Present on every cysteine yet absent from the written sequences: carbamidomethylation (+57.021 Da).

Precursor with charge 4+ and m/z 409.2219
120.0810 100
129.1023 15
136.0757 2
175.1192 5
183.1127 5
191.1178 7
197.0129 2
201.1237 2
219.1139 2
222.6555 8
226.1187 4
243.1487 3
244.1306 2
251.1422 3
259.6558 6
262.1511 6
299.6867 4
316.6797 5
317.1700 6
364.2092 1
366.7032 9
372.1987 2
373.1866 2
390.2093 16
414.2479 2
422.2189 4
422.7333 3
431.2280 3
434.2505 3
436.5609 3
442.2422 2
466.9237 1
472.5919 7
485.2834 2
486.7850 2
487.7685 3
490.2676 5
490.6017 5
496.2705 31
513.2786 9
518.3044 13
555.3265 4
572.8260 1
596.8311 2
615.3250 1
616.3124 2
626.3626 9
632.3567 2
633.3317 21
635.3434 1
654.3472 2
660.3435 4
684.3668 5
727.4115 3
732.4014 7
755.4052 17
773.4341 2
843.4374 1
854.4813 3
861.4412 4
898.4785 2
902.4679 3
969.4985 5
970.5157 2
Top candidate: FADRGLLEVDKQSR
Assignment confidence: 0.99
Also possible: none close
Modifications: none
Calculated monoisotopic mass: 1632.8584 Da
Mass error: +0.1 ppm
Share of listed intensity explained: 66%
Backbone bonds with an ion: 12 of 13
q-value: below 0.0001
Precursor neutral mass: 1632.858 Da
Interpreted peaks: Imm-F at 120.0810, y1 at 175.1192, a2 at 191.1178, b2 at 219.1139, internal DK at 244.1306, y4-NH3^2 at 251.1422, y4^2 at 259.6558, y2 at 262.1511, y5^2 at 317.1700, y6^2 at 366.7032, y3-H2O at 372.1987, y3-NH3 at 373.1866, y3 at 390.2093, y7-H2O^2 at 422.2189, y7^2 at 431.2280, y11^3 at 434.2505, internal DRGL at 442.2422, y12^3 at 472.5919, y8^2 at 487.7685, y13^3 at 496.2705, y4 at 518.3044, y10^2 at 572.8260, y5-H2O at 615.3250, y5 at 633.3317, b6 at 660.3435, y6 at 732.4014, b7 at 773.4341, y7-H2O at 843.4374, y7 at 861.4412, b8 at 902.4679

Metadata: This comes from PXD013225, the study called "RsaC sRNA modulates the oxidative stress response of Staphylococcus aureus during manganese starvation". The sample was obtained from Staphylococcus aureus. Conditions of this sample: material: cytoplasmic proteins; method: label-free nanoLC-MS/MS. The digest was prepared with trypsin.